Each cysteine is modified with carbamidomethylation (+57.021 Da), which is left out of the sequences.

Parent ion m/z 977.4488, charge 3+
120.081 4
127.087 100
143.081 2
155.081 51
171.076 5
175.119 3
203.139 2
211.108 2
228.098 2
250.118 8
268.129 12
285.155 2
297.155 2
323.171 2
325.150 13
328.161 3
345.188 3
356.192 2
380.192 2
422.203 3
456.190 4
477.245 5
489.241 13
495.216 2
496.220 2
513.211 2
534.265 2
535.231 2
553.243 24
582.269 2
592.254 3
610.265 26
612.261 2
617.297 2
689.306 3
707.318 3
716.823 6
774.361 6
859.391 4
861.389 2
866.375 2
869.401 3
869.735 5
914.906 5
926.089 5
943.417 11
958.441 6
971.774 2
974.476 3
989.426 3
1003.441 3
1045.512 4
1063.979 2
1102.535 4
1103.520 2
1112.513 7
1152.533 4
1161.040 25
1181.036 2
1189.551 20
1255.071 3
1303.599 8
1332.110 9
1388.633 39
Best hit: GPP[+15.9949]GPMGPPGLAGPP[+15.9949]GESGREGSP[+15.9949]GAEGSP[+15.9949]GR
Certainty: 75%
Runners-up: anything else (25%)
Neutral mass: 2929.325 Da
Matched peaks: 175.12 = y1, 345.19 = y3, 489.24 = y5, 859.39 = y9, 1003.44 = y11, 716.82 = y15++, 866.38 = y18++, 914.91 = y19++, 943.42 = y20++, 1063.98 = y23++, 1112.51 = y24++, 1161.04 = y25++, 1189.55 = y26++, 1255.07 = y27++, 1303.60 = y28++, 1332.11 = y29++, 1388.63 = y30++, 926.09 = y30+++, 958.44 = y31+++, 155.08 = b2, 268.13 = b3, 325.15 = b4, 422.20 = b5, 553.24 = b6, 610.27 = b7, 707.32 = b8, 861.39 = b10, 974.48 = b11, 1045.51 = b12, 1102.54 = b13, 328.16 = y3-NH3, 1152.53 = y25-NH3++, 1181.04 = y26-NH3++, 250.12 = b3-H2O, 535.23 = b6-H2O, 592.25 = b7-H2O, 689.31 = b8-H2O, 127.09 = a2, 297.16 = a4, 582.27 = a7, 971.77 = prec-NH3+++, 143.08 = internal-P[+15.9949]G-CO, 171.08 = internal-P[+15.9949]G, 211.11 = internal-PP[+15.9949], 456.19 = internal-P[+15.9949]GPMG, 496.22 = internal-PP[+15.9949]GPM

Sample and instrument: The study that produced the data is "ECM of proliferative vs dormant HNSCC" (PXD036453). Species listed for the study: Homo sapiens and Mus musculus. The digestion used trypsin. The spectra were recorded on LTQ Orbitrap Velos.